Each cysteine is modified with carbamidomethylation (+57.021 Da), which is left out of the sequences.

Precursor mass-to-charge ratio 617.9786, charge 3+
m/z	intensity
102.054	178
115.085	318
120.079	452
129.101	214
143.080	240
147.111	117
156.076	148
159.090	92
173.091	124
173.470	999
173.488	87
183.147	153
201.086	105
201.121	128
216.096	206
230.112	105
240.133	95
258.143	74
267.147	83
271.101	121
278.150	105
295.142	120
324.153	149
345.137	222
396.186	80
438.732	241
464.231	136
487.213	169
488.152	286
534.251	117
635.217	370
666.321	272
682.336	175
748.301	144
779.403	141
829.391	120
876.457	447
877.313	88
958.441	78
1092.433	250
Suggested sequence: EALEKEFEPLTTWMK [confident]
Theoretical neutral mass: 1850.9124 Da
Intensity explained: 40%
Bond coverage: 7 of 14
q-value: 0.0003
Stretches of unproven order: E1-A2, L3-E8
Matched peaks:
mz,ion
147.111,y1 +K
278.150,y2 +M
464.231,y3 +W
666.321,y5 +TT
779.403,y6 +L
876.457,y7 +P
438.732,y7++
201.086,b2 +EA
129.101,y1-H2O
682.336,b6-H2O
829.391,b7-H2O
958.441,b8-H2O
102.054,a1
173.091,a2
534.251,int. EKEF
120.079,F immonium
159.090,W immonium

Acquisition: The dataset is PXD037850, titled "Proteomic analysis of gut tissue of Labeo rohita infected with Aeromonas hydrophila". The sample was obtained from Labeo rohita. The sample: material: intestine tissue; treatment: vehicle (PBS injection); time: 48 hours post infection. The proteins underwent trypsin digestion. Measured on Orbitrap Fusion (HCD).